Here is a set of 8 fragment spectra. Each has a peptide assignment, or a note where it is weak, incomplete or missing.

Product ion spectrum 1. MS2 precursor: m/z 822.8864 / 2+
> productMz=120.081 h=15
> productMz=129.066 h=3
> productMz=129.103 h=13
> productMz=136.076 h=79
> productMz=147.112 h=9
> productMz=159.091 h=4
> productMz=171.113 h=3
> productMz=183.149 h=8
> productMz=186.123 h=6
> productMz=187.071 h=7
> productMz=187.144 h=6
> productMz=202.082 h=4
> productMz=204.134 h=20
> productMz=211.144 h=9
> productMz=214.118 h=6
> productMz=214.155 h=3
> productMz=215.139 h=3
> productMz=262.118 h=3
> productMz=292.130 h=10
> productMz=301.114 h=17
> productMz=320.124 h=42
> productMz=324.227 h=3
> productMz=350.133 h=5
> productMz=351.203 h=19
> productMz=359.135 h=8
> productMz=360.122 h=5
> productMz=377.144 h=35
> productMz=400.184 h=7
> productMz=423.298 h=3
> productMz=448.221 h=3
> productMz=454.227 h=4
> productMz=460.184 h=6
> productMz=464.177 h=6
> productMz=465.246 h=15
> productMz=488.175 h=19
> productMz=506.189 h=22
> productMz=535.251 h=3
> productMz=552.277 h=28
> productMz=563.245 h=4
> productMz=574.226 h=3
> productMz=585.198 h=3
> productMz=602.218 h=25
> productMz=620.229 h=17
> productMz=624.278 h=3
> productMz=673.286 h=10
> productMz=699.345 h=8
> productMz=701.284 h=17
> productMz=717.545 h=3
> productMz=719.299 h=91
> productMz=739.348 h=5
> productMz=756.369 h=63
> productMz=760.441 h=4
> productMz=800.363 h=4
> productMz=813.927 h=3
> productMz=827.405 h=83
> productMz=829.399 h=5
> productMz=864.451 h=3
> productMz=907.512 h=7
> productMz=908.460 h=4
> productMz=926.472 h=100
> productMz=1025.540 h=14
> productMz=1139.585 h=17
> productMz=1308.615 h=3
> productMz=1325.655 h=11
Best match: (+27.99)-QYGENVVAGFSNFGK - very likely
Error: +0.2 ppm | Bond coverage: 13 of 14 | From protein: Subtilase family protein (SAMN05444388_101751, A0A1M5H8U8) | Position in protein: 420-434
Peaks accounted for: 120.081: imm F, 129.066: a1, 129.103: y1-H2O, 136.076: imm Y, 147.112: y1, 171.113: VA internal, 186.123: y2-H2O, 187.071: GE internal, 202.082: SN internal, 204.134: y2, 214.118: NV internal, 262.118: NF internal, 292.130: a2, 301.114: GEN internal, 320.124: b2, 350.133: YGE internal, 351.203: y3, 359.135: b3-H2O, 360.122: b3-NH3, 377.144: b3, 400.184: GENV internal, 448.221: y4-NH3, 464.177: YGEN internal, 465.246: y4, 488.175: b4-H2O, 506.189: b4, 535.251: y5-NH3, 552.277: y5, 602.218: b5-H2O, 620.229: b5, 699.345: y6, 701.284: b6-H2O, 719.299: b6, 739.348: y7-NH3, 756.369: y7, 800.363: b7-H2O, 827.405: y8, 908.460: y9-H2O, 926.472: y9, 1025.540: y10, 1139.585: y11, 1308.615: y13-NH3, 1325.655: y13

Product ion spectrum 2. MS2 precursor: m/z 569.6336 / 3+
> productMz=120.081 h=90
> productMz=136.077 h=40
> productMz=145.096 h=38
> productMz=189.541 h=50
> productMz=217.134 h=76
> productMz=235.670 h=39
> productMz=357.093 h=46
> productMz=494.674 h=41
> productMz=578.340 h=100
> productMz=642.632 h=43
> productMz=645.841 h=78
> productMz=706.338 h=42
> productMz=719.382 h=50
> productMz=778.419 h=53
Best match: ATPFGNDLLAEFAK(+57.02)R - long shot
Peaks accounted for: 120.081: imm F, 145.096: a2, 578.340: y4, 645.841: y11(2+), 719.382: y12(2+), 778.419: y6

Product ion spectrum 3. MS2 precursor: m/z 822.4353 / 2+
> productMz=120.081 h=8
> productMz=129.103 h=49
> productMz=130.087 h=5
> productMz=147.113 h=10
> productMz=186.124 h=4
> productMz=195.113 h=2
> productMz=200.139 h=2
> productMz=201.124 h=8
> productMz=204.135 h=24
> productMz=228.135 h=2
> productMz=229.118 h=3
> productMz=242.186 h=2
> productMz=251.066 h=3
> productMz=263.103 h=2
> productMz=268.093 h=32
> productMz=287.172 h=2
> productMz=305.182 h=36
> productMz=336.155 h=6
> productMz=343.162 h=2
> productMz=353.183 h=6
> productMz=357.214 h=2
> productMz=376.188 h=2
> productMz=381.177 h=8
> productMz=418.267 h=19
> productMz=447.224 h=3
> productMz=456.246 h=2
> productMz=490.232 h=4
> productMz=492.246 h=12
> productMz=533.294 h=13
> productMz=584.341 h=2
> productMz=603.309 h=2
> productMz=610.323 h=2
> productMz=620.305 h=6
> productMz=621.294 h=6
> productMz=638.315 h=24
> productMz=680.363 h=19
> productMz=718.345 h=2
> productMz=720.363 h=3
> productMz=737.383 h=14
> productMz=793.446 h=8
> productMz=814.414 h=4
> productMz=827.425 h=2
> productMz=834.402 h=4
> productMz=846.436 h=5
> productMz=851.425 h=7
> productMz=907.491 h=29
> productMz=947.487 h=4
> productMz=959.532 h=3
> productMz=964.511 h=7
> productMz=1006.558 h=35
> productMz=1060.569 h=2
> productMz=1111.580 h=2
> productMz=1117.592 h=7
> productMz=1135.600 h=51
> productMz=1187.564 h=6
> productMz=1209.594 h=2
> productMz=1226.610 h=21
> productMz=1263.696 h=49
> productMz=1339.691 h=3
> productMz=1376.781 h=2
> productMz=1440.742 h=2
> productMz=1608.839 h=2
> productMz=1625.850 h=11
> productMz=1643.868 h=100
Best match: N(+0.98)LNTYLNYTKTLGK - toss-up; else N(+0.98)LNTYLNYTKLTGK - long shot; else NLN(+0.98)TYLNYTKTLGK - long shot
Peaks accounted for, assuming the first: 129.103: y1-H2O, 130.087: y1-NH3, 147.113: y1, 186.124: y2-H2O, 201.124: a2, 204.135: y2, 229.118: b2, 343.162: b3, 418.267: y4, 720.363: b6, 793.446: y7-NH3, 834.402: b7, 907.491: y8-NH3, 1226.610: b10, 1440.742: b12, 1643.868: parent

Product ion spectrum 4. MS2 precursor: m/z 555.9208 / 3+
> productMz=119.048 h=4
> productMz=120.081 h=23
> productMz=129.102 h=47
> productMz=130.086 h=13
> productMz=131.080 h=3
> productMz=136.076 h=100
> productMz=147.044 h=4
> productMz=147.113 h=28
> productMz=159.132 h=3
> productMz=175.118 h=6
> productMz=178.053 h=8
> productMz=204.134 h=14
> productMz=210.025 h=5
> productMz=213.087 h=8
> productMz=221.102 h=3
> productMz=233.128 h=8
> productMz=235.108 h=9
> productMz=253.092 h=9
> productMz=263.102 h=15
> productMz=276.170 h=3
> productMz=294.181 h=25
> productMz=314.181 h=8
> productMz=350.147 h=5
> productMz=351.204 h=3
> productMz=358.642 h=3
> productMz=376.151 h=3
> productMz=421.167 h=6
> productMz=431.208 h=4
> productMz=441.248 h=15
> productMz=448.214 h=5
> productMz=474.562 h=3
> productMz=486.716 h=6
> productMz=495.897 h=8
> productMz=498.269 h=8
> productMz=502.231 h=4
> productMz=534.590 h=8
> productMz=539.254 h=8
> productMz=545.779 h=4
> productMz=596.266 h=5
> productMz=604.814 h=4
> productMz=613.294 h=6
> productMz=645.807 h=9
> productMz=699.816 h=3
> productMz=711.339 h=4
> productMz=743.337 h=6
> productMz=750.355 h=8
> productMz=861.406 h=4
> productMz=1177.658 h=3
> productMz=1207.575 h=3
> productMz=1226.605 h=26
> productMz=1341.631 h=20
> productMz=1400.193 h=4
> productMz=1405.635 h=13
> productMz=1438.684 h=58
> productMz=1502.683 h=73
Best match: YPDHM(+15.99)KQHD(+57.02)FFK - likely
Peaks accounted for: 120.081: imm F, 129.102: y1-H2O, 130.086: y1-NH3, 136.076: imm Y, 147.113: y1, 213.087: PD internal, 233.128: a2, 253.092: DH internal, 276.170: y2-H2O, 294.181: y2, 350.147: PDH internal, 376.151: b3, 441.248: y3, 534.590: parent-CH4SO(3+), 596.266: y4-NH3, 613.294: y4, 645.807: y9(2+), 743.337: y11-NH3(2+), 750.355: y5, 1226.605: y9-CH4SO, 1341.631: y10-CH4SO, 1405.635: y10, 1438.684: y11-CH4SO, 1502.683: y11

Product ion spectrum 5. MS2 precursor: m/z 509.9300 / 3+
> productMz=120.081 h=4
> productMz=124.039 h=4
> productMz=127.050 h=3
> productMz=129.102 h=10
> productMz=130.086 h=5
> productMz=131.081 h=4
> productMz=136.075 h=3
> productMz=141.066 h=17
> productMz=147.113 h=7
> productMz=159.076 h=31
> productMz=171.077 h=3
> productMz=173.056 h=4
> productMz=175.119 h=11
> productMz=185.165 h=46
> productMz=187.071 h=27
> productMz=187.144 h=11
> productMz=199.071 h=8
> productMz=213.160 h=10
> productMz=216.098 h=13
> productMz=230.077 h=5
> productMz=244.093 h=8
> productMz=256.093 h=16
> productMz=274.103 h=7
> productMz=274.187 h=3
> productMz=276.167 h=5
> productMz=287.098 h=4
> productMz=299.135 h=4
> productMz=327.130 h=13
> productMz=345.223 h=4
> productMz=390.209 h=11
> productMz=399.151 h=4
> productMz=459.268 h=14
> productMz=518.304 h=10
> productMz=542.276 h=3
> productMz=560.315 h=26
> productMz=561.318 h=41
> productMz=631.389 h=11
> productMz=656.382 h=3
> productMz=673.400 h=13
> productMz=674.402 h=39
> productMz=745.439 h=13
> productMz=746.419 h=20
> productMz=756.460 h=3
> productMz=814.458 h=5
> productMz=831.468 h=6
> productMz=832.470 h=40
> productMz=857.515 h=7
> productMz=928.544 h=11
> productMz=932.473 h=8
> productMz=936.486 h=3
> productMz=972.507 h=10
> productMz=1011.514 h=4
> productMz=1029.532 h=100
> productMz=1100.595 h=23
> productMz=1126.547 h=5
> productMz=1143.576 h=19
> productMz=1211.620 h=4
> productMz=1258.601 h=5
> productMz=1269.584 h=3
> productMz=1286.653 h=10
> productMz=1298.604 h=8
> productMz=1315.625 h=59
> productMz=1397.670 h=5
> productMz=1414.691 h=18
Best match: no reliable match

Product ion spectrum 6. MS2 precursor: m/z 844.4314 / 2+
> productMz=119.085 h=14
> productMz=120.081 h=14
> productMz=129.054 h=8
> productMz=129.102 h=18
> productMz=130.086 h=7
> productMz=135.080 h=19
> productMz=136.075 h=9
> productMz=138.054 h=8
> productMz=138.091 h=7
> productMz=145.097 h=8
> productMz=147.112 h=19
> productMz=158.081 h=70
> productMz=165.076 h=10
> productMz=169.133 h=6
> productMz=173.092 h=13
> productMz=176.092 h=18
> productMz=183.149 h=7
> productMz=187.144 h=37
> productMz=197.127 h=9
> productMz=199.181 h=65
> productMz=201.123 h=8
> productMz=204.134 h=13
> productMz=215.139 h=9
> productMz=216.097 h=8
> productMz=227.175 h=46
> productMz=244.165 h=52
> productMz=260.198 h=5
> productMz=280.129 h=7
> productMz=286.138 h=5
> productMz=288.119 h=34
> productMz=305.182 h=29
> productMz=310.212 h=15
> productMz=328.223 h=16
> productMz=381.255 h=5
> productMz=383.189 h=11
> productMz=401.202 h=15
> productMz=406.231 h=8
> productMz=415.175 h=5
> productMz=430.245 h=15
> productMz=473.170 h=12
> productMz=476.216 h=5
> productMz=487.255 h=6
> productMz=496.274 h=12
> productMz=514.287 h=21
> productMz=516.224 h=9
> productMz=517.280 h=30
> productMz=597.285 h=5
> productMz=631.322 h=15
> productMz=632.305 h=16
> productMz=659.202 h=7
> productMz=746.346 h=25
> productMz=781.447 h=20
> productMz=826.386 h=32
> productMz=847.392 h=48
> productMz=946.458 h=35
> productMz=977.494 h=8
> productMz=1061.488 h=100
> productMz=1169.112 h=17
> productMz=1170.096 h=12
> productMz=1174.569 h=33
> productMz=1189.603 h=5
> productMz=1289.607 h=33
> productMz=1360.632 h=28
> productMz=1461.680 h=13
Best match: LLTADIDVTNN(+0.98)SWPK - toss-up; else LLTADIDVTN(+0.98)NSWPK - toss-up
Peaks accounted for, assuming the first: 129.102: y1-H2O, 130.086: y1-NH3, 145.097: TA-CO internal, 147.112: y1, 173.092: TA internal, 187.144: LT-CO internal, 197.127: LT-H2O internal, 199.181: a2, 201.123: VT internal, 215.139: LT internal, 216.097: TN internal, 227.175: b2, 244.165: y2, 288.119: TAD internal, 310.212: b3-H2O, 328.223: b3, 381.255: b4-H2O, 401.202: LTAD internal, 430.245: y3, 496.274: b5-H2O, 514.287: b5, 517.280: y4, 632.305: y5, 746.346: y6, 847.392: y7, 946.458: y8, 1061.488: y9, 1174.569: y10, 1289.607: y11, 1360.632: y12, 1461.680: y13

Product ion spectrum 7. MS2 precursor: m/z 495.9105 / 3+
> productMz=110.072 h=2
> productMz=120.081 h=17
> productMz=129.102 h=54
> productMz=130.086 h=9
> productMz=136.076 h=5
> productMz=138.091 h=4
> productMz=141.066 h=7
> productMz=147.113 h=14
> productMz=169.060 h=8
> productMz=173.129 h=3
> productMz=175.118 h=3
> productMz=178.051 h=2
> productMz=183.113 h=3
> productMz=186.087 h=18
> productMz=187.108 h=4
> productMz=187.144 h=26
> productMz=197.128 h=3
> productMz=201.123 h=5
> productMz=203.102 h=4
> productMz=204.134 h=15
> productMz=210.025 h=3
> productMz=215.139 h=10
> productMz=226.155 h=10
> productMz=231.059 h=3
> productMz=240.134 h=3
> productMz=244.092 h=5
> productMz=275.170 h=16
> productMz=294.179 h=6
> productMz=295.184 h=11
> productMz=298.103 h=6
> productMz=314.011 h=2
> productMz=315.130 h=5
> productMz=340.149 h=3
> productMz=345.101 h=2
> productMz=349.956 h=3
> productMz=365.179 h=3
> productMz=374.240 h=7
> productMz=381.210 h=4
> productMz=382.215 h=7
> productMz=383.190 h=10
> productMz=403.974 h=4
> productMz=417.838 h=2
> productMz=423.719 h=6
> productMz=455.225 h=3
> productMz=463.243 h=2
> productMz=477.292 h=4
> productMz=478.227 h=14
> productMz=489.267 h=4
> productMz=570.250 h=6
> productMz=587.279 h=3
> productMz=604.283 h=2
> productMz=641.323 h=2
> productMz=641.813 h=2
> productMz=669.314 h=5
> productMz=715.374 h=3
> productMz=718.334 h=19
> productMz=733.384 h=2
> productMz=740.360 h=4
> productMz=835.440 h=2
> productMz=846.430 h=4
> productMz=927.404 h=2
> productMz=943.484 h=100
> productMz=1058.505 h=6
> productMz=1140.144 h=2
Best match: unidentified

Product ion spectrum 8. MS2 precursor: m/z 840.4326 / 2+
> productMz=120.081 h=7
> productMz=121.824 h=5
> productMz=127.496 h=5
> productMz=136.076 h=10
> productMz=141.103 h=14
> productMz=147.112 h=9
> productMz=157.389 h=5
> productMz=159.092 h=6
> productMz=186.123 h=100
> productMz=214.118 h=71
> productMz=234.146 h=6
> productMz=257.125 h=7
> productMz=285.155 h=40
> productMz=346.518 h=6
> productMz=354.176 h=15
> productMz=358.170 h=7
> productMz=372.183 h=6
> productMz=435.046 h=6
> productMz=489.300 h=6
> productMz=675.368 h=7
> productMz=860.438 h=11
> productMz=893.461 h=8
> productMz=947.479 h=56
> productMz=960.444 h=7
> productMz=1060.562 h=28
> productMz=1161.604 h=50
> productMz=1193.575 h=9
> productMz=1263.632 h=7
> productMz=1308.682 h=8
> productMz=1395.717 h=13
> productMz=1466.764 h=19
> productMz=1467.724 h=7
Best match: (+57.02)-GVASFTLSNADAAALSK - likely
Peaks accounted for: 120.081: imm F, 147.112: y1, 186.123: a2, 214.118: b2, 234.146: y2, 285.155: b3, 354.176: b4-H2O, 372.183: b4, 489.300: y5, 675.368: y7, 860.438: y9, 947.479: y10, 1060.562: y11, 1161.604: y12, 1308.682: y13, 1395.717: y14, 1466.764: y15

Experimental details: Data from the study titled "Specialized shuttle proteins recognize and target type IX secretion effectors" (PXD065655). Taxon: Flavobacterium johnsoniae. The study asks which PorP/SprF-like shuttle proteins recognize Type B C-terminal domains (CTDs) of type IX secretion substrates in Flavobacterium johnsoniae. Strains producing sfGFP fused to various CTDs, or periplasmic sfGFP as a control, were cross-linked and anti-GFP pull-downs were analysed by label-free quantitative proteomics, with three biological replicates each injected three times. Proteins were subjected to digestion with trypsin. Spectrometer: Q Exactive Plus. Multiply charged fragments may be listed at their singly charged m/z, since the data were charge-deconvoluted.